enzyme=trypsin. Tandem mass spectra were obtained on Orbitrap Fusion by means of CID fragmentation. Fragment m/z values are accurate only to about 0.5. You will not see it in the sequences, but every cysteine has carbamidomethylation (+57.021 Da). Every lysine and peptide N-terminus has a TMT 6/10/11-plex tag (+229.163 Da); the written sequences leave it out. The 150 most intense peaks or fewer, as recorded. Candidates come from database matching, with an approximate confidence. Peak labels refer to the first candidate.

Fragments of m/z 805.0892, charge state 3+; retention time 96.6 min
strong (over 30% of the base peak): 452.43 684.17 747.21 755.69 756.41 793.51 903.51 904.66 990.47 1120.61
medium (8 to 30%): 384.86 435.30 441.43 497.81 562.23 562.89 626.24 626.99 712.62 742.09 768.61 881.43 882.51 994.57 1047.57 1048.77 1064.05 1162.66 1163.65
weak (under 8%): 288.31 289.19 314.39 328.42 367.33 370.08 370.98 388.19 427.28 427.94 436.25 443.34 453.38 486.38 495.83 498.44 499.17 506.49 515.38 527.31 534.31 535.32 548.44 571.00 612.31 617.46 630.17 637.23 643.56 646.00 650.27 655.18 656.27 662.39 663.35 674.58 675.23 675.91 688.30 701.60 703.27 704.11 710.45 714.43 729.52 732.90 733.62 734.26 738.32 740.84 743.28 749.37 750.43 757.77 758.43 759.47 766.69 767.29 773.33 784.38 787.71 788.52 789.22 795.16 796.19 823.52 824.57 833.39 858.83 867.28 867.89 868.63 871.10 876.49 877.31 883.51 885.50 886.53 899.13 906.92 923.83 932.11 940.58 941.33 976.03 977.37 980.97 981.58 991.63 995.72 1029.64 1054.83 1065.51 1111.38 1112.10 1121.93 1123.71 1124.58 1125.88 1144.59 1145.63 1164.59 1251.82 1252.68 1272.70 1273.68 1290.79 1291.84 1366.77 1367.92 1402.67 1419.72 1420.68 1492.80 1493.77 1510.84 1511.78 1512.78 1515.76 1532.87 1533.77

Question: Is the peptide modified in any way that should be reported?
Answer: No.

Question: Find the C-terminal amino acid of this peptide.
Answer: That is arginine (R).

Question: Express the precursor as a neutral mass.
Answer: 2412.246 Da = 3 × (m/z − 1.00728).

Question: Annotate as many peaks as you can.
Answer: 288.31 y2; 367.33 b1; 384.86 b4^2; 435.30 y3; 436.25 y3 isotope; 441.43 b5^2; 452.43 y8^2; 495.83 y9^2; 497.81 b6^2; 534.31 y4; 535.32 y4 isotope; 562.23 b7^2; 626.24 b8^2; 646.00 y12^2; 662.39 y5; 663.35 y5 isotope; 684.17 b9^2; 710.45 y13^2; 712.62 b10^2; 749.37 y6; 755.69 b11^2; 768.61 b4; 876.49 b14^2; 881.43 b5; 882.51 b5 isotope; 885.50 y8-H2O; 903.51 y8; 904.66 y8 isotope; 940.58 b15^2; 990.47 y9 or b16^2; 994.57 b6; 995.72 b6 isotope; 1047.57 y10; 1123.71 b7; 1124.58 b7 isotope; 1162.66 y11; 1163.65 y11 isotope; 1290.79 y12; 1291.84 y12 isotope; 1419.72 y13; 1420.68 y13 isotope; 1493.77 b11-NH3; 1510.84 b11; 1511.78 b11 isotope

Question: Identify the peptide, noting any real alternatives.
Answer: HCQLILEQDGSPGSQVFIR (almost certain)

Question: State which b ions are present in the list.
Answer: b1, b4, b5, b6, b7, b8, b9, b10, b11, b14 and b15.